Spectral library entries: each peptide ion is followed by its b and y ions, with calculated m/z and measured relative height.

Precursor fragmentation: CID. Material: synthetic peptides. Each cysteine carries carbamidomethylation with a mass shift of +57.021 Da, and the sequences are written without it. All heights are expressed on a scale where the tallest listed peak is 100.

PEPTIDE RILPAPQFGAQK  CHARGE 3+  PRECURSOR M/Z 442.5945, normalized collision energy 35
240.668[8.0] = b4(2+)
275.171[2.0] = y2
276.187[5.0] = b5(2+)
324.713[2.0] = b6(2+)
383.277[9.0] = b3
388.208[100.0] = y7(2+)
403.230[7.0] = y4
423.727[3.0] = y8(2+)
462.277[7.0] = b8(2+)
472.253[2.0] = y9(2+)
490.787[2.0] = b9(2+)
526.306[1.0] = b10(2+)
550.298[14.0] = y5
551.366[61.0] = b5
590.335[4.0] = b11(2+)
678.357[3.0] = y6
775.410[7.0] = y7
776.478[5.0] = b7

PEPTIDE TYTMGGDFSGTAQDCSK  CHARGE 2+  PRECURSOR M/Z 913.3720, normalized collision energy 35
265.118[2.0] = b2
366.166[7.0] = b3
394.175[11.0] = y3
497.206[2.0] = b4
509.202[27.0] = y4
554.228[2.0] = b5
611.249[1.0] = b6
637.261[19.0] = y5
665.272[10.0] = y13(2+)
708.298[45.0] = y6
726.276[16.0] = b7
730.793[31.0] = y14(2+)
781.317[100.0] = y15(2+)
809.346[17.0] = y7
862.848[3.0] = y16(2+)
866.367[67.0] = y8
873.345[16.0] = b8
953.399[67.0] = y9
960.377[12.0] = b9
1017.398[4.0] = b10
1100.468[54.0] = y10
1118.446[9.0] = b11
1189.483[7.0] = b12
1215.495[16.0] = y11
1272.516[29.0] = y12
1317.542[13.0] = b13
1329.538[69.0] = y13
1432.568[10.0] = b14
1460.578[18.0] = y14
1561.626[12.0] = y15
1592.599[4.0] = b15
1679.631[4.0] = b16

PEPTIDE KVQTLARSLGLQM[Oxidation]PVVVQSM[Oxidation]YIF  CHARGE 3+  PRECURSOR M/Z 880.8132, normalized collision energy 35
279.170[3.6] = y2
442.234[1.8] = y3
457.277[5.4] = b4
499.311[7.1] = b9(2+)
527.822[1.8] = b10(2+)
570.361[3.6] = b5
584.364[10.7] = b11(2+)
641.398[3.6] = b6
648.393[17.9] = b12(2+)
676.301[5.4] = y5
721.911[50.0] = b13(2+)
770.437[5.4] = b14(2+)
797.499[3.6] = b7
804.360[14.3] = y6
819.972[71.4] = b15(2+)
869.506[51.8] = b16(2+)
903.428[8.9] = y7
919.040[55.4] = b17(2+)
983.069[46.4] = b18(2+)
1000.521[1.8] = y17(2+)
1002.496[10.7] = y8
1026.585[12.5] = b19(2+)
1036.039[10.7] = y18(2+)
1054.637[3.6] = b10
1092.581[3.6] = y19(2+)
1100.103[32.2] = b20(2+)
1101.565[25.0] = y9
1143.105[3.6] = y20(2+)
1167.721[3.6] = b11
1181.635[100.0] = b21(2+)
1198.618[10.7] = y10
1238.177[1.8] = b22(2+)
1256.669[3.6] = y22(2+)
1345.653[3.6] = y11

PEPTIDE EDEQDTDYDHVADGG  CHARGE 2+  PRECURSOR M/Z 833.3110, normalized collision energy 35
245.077[4.2] = b2
248.088[2.8] = y3
319.125[1.4] = y4
374.119[4.2] = b3
417.175[2.8] = y8(2+)
418.193[6.9] = y5
502.178[5.6] = b4
555.252[23.6] = y6
617.205[9.7] = b5
624.718[6.9] = b10(2+)
646.755[6.9] = y12(2+)
670.279[47.2] = y7
674.252[4.2] = b11(2+)
709.771[25.0] = b12(2+)
711.276[11.1] = y13(2+)
718.253[8.3] = b6
767.284[100.0] = b13(2+)
768.790[5.6] = y14(2+)
795.795[20.8] = b14(2+)
948.369[54.2] = y9
996.343[8.3] = b8
1049.417[50.0] = y10
1111.370[6.9] = b9
1164.444[51.4] = y11
1248.429[5.6] = b10
1292.503[8.3] = y12
1347.497[12.5] = b11
1418.534[12.5] = b12

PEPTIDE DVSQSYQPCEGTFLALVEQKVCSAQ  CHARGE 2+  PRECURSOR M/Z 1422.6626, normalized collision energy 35
430.193[2.0] = b4
465.176[9.0] = y4
517.225[5.0] = b5
564.245[7.0] = y5
673.361[3.0] = y12(2+)
680.289[10.0] = b6
692.340[28.0] = y6
808.347[25.0] = b7
820.398[19.0] = y7
905.400[3.0] = b8
949.441[100.0] = y8
1018.993[39.0] = y18(2+)
1048.509[67.0] = y9
1065.431[5.0] = b9
1083.022[21.0] = y19(2+)
1141.044[2.0] = b20(2+)
1161.593[73.0] = y10
1164.554[22.0] = y20(2+)
1190.578[9.0] = b21(2+)
1194.473[10.0] = b10
1208.070[13.0] = y21(2+)
1232.630[64.0] = y11
1251.495[5.0] = b11
1270.593[16.0] = b22(2+)
1272.099[13.0] = y22(2+)
1314.109[4.0] = b23(2+)
1315.615[65.0] = y23(2+)
1345.714[39.0] = y12
1349.628[50.0] = b24(2+)
1352.542[11.0] = b12
1365.149[4.0] = y24(2+)
1492.783[21.0] = y13
1499.611[10.0] = b13
1593.830[7.0] = y14
1612.695[21.0] = b14
1650.852[26.0] = y15
1683.732[25.0] = b15
1779.895[22.0] = y16
1796.816[22.0] = b16
1895.884[37.0] = b17
1939.925[4.0] = y17

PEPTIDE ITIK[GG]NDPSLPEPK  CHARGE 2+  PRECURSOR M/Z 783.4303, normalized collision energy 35
244.166[19.0] = y2
328.223[2.0] = b3
373.208[4.0] = y3
448.745[3.0] = b7(2+)
470.261[70.0] = y4
492.261[1.0] = b8(2+)
548.803[1.0] = b9(2+)
570.361[22.0] = b4
583.345[8.0] = y5
619.822[41.0] = y10(2+)
661.851[5.0] = b11(2+)
670.377[8.0] = y6
676.364[68.0] = y11(2+)
684.404[13.0] = b5
710.378[4.0] = b12(2+)
726.888[65.0] = y12(2+)
767.430[100.0] = y7
799.431[44.0] = b6
882.457[28.0] = y8
896.484[1.0] = b7
983.516[5.0] = b8
996.500[60.0] = y9
1096.600[55.0] = b9
1193.652[4.0] = b10
1238.638[17.0] = y10
1322.695[31.0] = b11
1351.722[3.0] = y11
1419.748[2.0] = b12